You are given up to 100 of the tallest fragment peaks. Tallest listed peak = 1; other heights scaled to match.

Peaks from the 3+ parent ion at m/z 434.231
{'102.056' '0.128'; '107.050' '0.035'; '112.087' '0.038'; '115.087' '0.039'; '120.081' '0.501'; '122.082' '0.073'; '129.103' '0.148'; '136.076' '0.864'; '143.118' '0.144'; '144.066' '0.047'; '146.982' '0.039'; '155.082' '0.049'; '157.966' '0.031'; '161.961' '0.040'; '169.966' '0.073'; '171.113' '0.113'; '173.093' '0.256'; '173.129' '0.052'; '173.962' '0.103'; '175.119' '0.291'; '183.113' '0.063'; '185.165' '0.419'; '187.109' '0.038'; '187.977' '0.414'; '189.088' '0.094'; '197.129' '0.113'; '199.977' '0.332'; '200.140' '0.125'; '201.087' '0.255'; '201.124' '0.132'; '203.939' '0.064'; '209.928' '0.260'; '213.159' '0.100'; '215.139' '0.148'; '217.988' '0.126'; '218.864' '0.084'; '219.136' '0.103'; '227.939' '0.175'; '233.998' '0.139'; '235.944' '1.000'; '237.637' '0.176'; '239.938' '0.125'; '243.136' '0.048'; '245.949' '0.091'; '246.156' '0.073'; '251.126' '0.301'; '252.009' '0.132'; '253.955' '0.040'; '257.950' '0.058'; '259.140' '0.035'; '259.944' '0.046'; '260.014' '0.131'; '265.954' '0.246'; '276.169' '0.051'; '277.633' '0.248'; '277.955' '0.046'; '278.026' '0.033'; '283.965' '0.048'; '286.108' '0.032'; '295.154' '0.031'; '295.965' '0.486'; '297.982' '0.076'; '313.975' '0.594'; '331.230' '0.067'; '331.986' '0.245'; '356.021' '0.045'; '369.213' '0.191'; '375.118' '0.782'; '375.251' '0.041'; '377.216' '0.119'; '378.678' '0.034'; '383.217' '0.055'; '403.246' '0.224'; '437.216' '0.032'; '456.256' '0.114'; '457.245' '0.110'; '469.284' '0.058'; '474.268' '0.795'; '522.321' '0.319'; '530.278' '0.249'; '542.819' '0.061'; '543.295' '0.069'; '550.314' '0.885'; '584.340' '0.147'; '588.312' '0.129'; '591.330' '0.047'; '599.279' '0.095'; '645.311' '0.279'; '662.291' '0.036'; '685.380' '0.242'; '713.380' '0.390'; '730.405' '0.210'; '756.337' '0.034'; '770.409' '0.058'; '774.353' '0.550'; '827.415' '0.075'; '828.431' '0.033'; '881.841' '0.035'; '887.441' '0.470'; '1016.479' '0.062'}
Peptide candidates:
1. RVFFYNPTTR (confident)
Mods: none | Formula: C61H89N17O15 | Monoisotopic mass: 1299.6724 Da | Matched intensity: 30% | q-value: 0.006 | Measured neutral mass: 1299.671 Da | Order not fixed by the main ion series: R1-F3
Annotation: 112.087 = R-NH3 immonium, 120.081 = F immonium, 136.076 = Y immonium, 175.119 = y_1, 237.637 = y_4^2+, 259.140 = y_2-NH3, 276.169 = y_2, 375.251 = a_3, 377.216 = y_3, 403.246 = b_3, 456.256 = y_4-H2O, 457.245 = y_4-NH3, 474.268 = y_4, 522.321 = a_4, 550.314 = b_4, 588.312 = y_5, 685.380 = a_5, 713.380 = b_5, 827.415 = b_6

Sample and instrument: Taxonomy: Homo sapiens. Recorded for this sample: extract: MHC class I immunoprecipitated peptides. No protease digestion was performed before the peptides were measured. Instrument of acquisition: orbitrap.